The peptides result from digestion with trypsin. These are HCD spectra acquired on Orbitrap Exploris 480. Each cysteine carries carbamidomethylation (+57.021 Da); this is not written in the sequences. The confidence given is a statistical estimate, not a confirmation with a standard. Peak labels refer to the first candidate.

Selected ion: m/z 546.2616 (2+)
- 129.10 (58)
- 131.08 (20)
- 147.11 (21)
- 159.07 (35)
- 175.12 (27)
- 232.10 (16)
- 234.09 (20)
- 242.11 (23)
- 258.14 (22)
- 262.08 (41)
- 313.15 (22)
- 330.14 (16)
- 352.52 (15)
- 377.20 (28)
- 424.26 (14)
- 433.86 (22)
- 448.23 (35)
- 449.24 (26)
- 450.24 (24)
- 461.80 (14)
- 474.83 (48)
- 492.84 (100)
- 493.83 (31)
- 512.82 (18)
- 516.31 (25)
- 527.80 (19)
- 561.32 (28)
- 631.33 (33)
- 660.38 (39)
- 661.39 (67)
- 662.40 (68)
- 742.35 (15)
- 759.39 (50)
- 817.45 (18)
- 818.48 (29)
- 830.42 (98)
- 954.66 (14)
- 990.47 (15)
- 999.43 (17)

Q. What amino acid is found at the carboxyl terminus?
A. R (arginine).

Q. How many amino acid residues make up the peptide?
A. The peptide is 9 residues long.

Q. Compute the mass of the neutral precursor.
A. 1090.509 Da, obtained as 2 × (m/z − 1.00728).

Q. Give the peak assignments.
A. 175.12 -> y1; 516.31 -> y4; 631.33 -> y5; 759.39 -> y6; 830.42 -> y7; 262.08 -> b2; 234.09 -> a2

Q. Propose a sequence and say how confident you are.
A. TCAQDEVLR, secure
Probably mixed in: ASNGVVIATEK/2 at m/z 544.80, with 147.11 -> y1; 159.07 -> b2; 330.14 -> b4; 377.20 -> y3; 448.23 -> y4; 561.32 -> y5; 660.38 -> y6